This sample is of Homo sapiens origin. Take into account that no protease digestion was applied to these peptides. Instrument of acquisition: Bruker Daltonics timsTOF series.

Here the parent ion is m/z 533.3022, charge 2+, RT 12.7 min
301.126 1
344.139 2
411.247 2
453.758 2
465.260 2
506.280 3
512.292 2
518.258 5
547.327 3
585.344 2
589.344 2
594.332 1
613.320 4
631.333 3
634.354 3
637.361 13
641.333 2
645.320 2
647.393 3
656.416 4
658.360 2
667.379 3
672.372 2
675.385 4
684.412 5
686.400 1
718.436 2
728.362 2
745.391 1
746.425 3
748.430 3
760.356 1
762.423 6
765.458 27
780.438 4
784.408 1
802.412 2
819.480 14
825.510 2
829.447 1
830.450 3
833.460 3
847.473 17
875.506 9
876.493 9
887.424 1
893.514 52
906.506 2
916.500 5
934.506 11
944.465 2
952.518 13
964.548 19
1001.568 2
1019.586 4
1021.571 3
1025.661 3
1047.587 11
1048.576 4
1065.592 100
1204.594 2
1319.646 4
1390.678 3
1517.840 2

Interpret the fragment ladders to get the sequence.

The precursor appears at m/z 533.3022 with charge 2+; its neutral mass is 1064.590 Da.

The y series goes from the C-terminus, and its starting value is water plus a proton (19.018):
y? 637.361: +618.343 = residues not identified by this step
y? 765.458: +128.097 = K
y? 893.514: +128.056 = Q
y? 964.548: +71.034 = A
Last y ion to MH+: 101.05 = T

b ions in order from the N-terminus, measured from a proton (1.007):
b? 585.344: +584.337 = residues not identified by this step
b? 684.412: +99.068 = V
b? 847.473: +163.061 = Y
b? 934.506: +87.033 = S
MH+ minus water minus the last b ion: 113.08 = L/I

Across the two ladders, b 585.344 to the complement of y 637.361: 156.10 = R

The spectrum is assigned to TAQKRVYSL, calculated mass 1064.598 Da. The mass differences alone cannot distinguish L from I.

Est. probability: 99%
Assignments: int(KRVY) at 547.327; b5+ at 585.344; y5+ at 637.361; a6+ at 656.416; b6-NH3+ at 667.379; b6+ at 684.412; y6-NH3+ at 748.430; y6+ at 765.458; a7+ at 819.480; b7-NH3+ at 830.450; b7+ at 847.473; y7-H2O+ at 875.506; y7-NH3+ at 876.493; y7+ at 893.514; a8+ at 906.506; b8-H2O+ at 916.500; b8+ at 934.506; y8+ at 964.548; precursor+ at 1065.592